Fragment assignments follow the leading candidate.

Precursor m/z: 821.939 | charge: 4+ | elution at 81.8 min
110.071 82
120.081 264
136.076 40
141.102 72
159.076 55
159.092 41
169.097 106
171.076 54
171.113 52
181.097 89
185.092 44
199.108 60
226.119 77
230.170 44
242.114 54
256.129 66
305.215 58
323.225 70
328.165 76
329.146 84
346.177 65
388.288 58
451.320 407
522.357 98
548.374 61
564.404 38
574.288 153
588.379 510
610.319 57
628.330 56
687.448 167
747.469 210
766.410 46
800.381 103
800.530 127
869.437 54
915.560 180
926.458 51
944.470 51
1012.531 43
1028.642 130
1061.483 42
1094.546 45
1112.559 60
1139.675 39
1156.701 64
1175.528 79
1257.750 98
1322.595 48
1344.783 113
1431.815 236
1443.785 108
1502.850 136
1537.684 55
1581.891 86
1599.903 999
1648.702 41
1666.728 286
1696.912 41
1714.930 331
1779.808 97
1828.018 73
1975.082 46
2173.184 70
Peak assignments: {"1599.90": "y12", "588.38": "y2", "451.32": "y1", "1714.93": "y13", "120.08": "F immonium", "1431.82": "y10", "915.56": "y5", "687.45": "y3", "574.29": "internal PTFID", "1502.85": "y11", "1028.64": "y6", "800.53": "y4", "1344.78": "y9", "169.10": "internal PA", "1257.75": "y8", "181.10": "internal PT-H2O", "1581.89": "y12-H2O", "329.15": "b4-H2O", "110.07": "H immonium", "226.12": "internal AGP", "328.17": "internal PTF-H2O", "1828.02": "y14", "141.10": "internal PA-CO", "2173.18": "y17", "256.13": "internal SPA", "346.18": "internal PTF", "1156.70": "y7", "1112.56": "b13", "199.11": "internal PT", "305.22": "cleaved tag", "610.32": "b7-H2O", "628.33": "b7", "159.08": "b2", "242.11": "b3-H2O", "869.44": "b10-H2O", "171.11": "internal PT-CO", "944.47": "b11", "926.46": "b11-H2O", "1975.08": "y15", "1094.55": "b13-H2O", "185.09": "internal SP", "1696.91": "y13-H2O", "1139.68": "y7-NH3"}
Sequence: SATSPALSTAGPAPTFIDPASSTQLDLVHK[+304.2071]
Certainty: very high
Next best: nothing close
Molecular formula: C139[13C]7H235N35[15N]2O48 | Share of listed intensity explained: 77% | Backbone bonds with an ion: 19 of 29 | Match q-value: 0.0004 | Protein: Rho family-interacting cell polarization regulator 1 (Ripor1, Q4FZU8) | Neutral mass: 3283.727 Da | Order not shown by the fragments: S1-A2, T3-L7, S8-G11, P12-A13, P14-T15

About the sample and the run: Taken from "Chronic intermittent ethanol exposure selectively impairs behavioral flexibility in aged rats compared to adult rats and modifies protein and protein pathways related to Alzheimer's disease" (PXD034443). Sample source (organism): Rattus norvegicus. Conditions of this sample: material: hippocampus; time: young adult (8 weeks old at start); tmt mix: ethanol gavage and water gavage rats; fraction: 22. The digestion used trypsin. Instrument | Q Exactive HF.